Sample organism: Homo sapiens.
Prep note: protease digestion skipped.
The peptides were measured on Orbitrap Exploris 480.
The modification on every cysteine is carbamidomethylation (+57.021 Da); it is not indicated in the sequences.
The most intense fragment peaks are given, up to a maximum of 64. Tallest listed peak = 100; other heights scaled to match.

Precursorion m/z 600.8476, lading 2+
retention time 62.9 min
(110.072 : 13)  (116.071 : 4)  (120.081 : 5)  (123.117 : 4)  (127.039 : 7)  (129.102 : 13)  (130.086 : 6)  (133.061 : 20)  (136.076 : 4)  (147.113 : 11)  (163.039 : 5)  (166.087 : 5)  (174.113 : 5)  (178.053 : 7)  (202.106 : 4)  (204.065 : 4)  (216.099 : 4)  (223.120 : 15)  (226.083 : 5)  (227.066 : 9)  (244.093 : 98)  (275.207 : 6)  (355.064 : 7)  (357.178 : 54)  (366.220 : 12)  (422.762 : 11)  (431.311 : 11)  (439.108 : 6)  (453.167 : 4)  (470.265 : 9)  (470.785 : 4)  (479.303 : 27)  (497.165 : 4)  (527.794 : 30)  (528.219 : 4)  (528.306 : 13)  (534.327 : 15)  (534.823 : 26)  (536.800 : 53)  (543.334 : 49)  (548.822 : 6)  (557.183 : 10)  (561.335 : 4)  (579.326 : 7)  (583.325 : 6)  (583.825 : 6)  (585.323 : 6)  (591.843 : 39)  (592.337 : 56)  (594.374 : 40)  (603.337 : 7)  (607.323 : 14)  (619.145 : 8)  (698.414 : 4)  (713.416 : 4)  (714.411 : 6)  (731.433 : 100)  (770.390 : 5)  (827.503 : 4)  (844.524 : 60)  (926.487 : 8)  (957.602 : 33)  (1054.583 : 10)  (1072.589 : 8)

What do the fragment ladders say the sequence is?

Neutral mass 1199.681 Da (precursor m/z 600.8476, 2+).

With water plus a proton (19.018) as the starting point, the y ladder from the C-terminus reads:
y1 147.113: +128.095 = K
y2 275.207: +128.094 = K
y3 431.311: +156.104 = R
y4 594.374: +163.063 = Y
y5 731.433: +137.059 = H
y6 844.524: +113.091 = L/I
y7 957.602: +113.078 = L/I
Last y -> MH+ (whole peptide): 243.09 = tentatively D + Q, or E + N, or G + W, order unknown

b ions read from the N-terminal end; the starting point is a proton (1.007):
b2 244.093: +243.086 = tentatively D + Q, or E + N, or G + W, order unknown
b3 357.178: +113.085 = L/I
b4 470.265: +113.087 = L/I
b5 607.323: +137.058 = H
b6 770.390: +163.067 = Y
b7 926.487: +156.097 = R
b8 1054.583: +128.096 = K
From the final b ion to the full peptide (MH+, water subtracted): 128.09 = K

Result: [gap 243.086]LLHYRKK, incomplete where a mass is shown. L stands for leucine or isoleucine, which have the same mass.

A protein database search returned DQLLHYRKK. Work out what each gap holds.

DQ accounts for the 243.086 gap (calc. 243.086).
The whole peptide comes to 1199.677 Da, against 1199.681 measured.

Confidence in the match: secure
Peak annotations:
ion	m/z
y1	147.113
y2	275.207
y3	431.311
y4	594.374
y5	731.433
y5++	366.220
y6	844.524
y6++	422.762
y7	957.602
y7++	479.303
y8++	543.334
b2	244.093
b3	357.178
b4	470.265
b5	607.323
b6	770.390
b7	926.487
b8	1054.583
b8++	527.794
y1-H2O	129.102
y1-NH3	130.086
y5-NH3	714.411
y8-NH3++	534.823
b2-H2O	226.083
b2-NH3	227.066
a2	216.099
a5	579.326
parent-H2O++	591.843
parent-NH3++	592.337
int. HYRK	585.323
imm(H)	110.072
imm(Y)	136.076